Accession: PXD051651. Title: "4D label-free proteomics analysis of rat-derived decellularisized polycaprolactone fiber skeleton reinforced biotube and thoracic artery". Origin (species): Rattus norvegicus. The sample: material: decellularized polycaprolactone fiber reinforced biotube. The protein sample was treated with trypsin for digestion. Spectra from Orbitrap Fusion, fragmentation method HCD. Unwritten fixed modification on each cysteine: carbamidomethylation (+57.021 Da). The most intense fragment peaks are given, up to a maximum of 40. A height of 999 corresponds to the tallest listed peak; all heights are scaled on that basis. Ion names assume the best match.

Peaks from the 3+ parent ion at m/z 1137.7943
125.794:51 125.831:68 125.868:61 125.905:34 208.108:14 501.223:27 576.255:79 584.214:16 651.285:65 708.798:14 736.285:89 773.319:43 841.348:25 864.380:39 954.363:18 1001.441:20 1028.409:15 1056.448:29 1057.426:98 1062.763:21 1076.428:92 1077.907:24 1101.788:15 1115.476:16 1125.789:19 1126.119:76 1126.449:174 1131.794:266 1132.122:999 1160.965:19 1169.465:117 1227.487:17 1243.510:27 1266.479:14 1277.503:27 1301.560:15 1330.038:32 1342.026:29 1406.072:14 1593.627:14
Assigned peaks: 576.26 is y5, 736.29 is y6, 864.38 is y7, 1001.44 is y8, 501.22 is y8^2+, 1115.48 is y9, 1301.56 is y10, 651.29 is y10^2+, 708.80 is y11^2+, 773.32 is y12^2+, 954.36 is y15^2+, 1076.43 is y17^2+, 1169.47 is y18^2+, 1277.50 is y20^2+, 1342.03 is y21^2+, 1406.07 is y22^2+, 1593.63 is y25^2+, 1062.76 is y25^3+, 208.11 is b2-18, 584.21 is b5-17, 841.35 is b7-17, 1056.45 is b9-18, 1057.43 is b9-17, 1243.51 is b10-17, 1330.04 is b21-17^2+, 1131.79 is precursor-18^3+, 1132.12 is precursor-17^3+
Sequences that fit:
  QPSQCKETDWPFCSDEDWNHKCPSGCR [99%]
Modified residues: only the fixed ones
Elemental formula: C141H203N43O49S4
Share of listed intensity explained: 79%
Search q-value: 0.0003
Protein's organism: Rattus norvegicus
Order not shown by the fragments: Q1-P2, S3-C5, T8-D9, P11-F12, C13-D15, P23-R27